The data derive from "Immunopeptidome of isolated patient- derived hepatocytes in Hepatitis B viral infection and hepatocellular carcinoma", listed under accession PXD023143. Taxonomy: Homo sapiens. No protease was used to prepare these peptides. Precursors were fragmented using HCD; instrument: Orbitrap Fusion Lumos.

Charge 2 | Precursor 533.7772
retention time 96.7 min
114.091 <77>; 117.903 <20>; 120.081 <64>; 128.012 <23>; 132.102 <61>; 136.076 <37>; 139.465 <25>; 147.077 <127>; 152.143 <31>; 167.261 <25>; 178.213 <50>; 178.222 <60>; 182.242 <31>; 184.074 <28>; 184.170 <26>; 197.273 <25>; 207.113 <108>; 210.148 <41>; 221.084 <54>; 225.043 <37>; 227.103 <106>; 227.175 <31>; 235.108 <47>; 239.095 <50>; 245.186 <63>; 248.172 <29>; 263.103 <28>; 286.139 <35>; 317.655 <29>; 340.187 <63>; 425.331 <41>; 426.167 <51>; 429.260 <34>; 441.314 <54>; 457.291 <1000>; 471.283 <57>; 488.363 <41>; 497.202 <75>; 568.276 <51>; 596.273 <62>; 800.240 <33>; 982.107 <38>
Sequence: AYFDVPELI
Estimated probability: 99%
Competing matches: n/a
Formula: C52H75N9O15
Monoisotopic mass: 1065.5383 Da
Error: +1.5 ppm
Explained intensity: 25%
Backbone bonds with an ion: 5 of 8
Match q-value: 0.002
Protein: CAP-Gly domain-containing linker protein 4 (CLIP4, Q8N3C7)
Protein positions: 158-166
Protein's organism: Homo sapiens
Precursor neutral mass: 1065.540 Da
Residues whose order the peaks leave open: A1-Y2, F3-D4, P6-E7
Fragment annotation:
* 114.091 = y1-H2O
* 120.081 = imm. F
* 132.102 = y1
* 136.076 = imm. Y
* 207.113 = a2
* 227.175 = y2-H2O
* 235.108 = b2
* 245.186 = y2
* 471.283 = y4
* 497.202 = b4
* 568.276 = a5
* 596.273 = b5